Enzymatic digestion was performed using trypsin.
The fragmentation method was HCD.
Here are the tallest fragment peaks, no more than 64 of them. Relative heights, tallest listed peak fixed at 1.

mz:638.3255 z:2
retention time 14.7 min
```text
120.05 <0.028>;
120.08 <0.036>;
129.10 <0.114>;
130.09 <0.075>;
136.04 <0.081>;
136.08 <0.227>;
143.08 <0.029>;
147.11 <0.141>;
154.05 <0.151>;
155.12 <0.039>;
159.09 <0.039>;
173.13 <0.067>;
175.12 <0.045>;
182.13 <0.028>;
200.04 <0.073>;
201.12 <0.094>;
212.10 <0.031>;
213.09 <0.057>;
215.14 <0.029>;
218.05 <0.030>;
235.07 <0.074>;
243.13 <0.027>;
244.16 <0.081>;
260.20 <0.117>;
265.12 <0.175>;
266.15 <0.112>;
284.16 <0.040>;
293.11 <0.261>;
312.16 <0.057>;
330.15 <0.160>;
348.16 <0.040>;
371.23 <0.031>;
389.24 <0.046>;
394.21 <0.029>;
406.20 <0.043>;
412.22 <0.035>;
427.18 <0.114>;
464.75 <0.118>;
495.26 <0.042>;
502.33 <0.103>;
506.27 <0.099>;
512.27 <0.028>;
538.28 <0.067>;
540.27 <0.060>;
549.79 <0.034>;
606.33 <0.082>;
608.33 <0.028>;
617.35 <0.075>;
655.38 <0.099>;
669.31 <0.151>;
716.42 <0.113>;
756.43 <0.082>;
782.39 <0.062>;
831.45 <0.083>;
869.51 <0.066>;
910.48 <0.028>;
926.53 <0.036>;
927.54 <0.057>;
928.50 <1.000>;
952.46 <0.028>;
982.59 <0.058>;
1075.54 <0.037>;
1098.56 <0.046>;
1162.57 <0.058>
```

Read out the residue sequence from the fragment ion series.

The precursor ion (m/z 638.3255, charge 2+) has a neutral mass of 1274.636 Da.

y series (read from the C-terminus; start 19.018, water plus a proton):
y1 147.11: +128.09 = K
y2 260.20: +113.09 = L/I
y3 389.24: +129.04 = E
y4 502.33: +113.09 = L/I
y5 617.35: +115.02 = D
y6 716.42: +99.07 = V
y7 831.45: +115.03 = D
y8 928.50: +97.05 = P
y9 1075.54: +147.04 = M(+15.99)
y10 1162.57: +87.03 = S
Remainder from the last y ion to MH+: 113.07 = L/I

The b series goes from the N-terminus, and its starting value is a proton (1.007):
b2 201.12: +200.11 = possibly L/I + S, or T + V (order not shown)
b3 348.16: +147.04 = M(+15.99)

It matches ISM(ox)PDVDLELK, which is 1274.643 Da by calculation. The masses do not tell L from I, so that choice is not read from the ladders.

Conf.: very high
Assignments:
129.10 y1-H2O
130.09 y1-NH3
147.11 y1
173.13 a2
201.12 b2
213.09 internal-PD
215.14 internal-LE-CO
235.07 internal-SM(ox)
243.13 internal-LE
260.20 y2
284.16 b3-CH4SO
312.16 internal-PDV
330.15 b3-H2O
348.16 b3
371.23 y3-H2O
389.24 y3
427.18 internal-PDVD
464.75 y8²⁺
502.33 y4
506.27 y9-CH4SO²⁺
538.28 y9²⁺
540.27 internal-PDVDL
606.33 p-CH4SO²⁺
617.35 y5
669.31 internal-PDVDLE
716.42 y6
831.45 y7
910.48 y8-H2O
928.50 y8
952.46 b9-CH4SO
1075.54 y9
1162.57 y10